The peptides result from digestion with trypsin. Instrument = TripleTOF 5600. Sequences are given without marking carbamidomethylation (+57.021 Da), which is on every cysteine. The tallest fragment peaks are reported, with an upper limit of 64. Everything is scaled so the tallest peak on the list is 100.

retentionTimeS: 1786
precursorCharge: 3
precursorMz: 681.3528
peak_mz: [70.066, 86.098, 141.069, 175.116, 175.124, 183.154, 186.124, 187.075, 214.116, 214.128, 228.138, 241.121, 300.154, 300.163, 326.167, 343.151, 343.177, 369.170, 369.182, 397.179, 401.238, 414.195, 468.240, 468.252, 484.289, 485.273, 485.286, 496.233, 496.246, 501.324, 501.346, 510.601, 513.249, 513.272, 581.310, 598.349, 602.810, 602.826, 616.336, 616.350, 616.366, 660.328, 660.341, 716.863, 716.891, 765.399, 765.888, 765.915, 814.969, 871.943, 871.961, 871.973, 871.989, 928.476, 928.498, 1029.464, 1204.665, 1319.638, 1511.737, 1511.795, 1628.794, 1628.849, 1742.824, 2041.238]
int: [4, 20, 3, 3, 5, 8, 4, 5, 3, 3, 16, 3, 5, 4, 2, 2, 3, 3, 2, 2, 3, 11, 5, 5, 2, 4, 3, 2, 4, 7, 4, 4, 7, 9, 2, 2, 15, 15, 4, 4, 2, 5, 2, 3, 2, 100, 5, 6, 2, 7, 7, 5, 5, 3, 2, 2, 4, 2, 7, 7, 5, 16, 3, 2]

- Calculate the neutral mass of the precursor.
  2041.037 Da, where the mass equals 3 times (m/z − 1.00728).

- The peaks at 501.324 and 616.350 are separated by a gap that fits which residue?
  The separation is 115.026, consistent with aspartate (D) at residue mass 115.027.

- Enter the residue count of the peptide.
  It contains 19 residues.

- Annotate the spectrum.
  y1	175.116
y4	501.324
y5	616.350
y11^2+	602.810
y12	1319.638
y12^2+	660.328
y13^2+	716.863
y14^2+	765.399
y15	1628.849
y16^2+	871.961
y17^2+	928.498
b2	187.075
b3	300.154
b4	414.195
b5	513.272
y5-18	598.349
y5-17^2+	300.163
y8-17	928.476
y14-18	1511.795
b4-17	397.179
b5-17	496.246
a5	485.273
int(NV-28)	186.124
int(NV)	214.116
int(GR)	214.128
int(PLD)	326.167
immonium P	70.066
immonium L/I	86.098

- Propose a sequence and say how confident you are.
  ADLNVPLDGTTITDDGRIR
Certainty: 0.99

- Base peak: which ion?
  At m/z 765.399: y14^2+, corresponding to the last 14 residues (PLDGTTITDDGRIR), charge 2+.

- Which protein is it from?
  Phosphoglycerate kinase (pgk, A0ABN8V585), residues 21 to 39.

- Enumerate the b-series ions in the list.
  b2, b3, b4 and b5.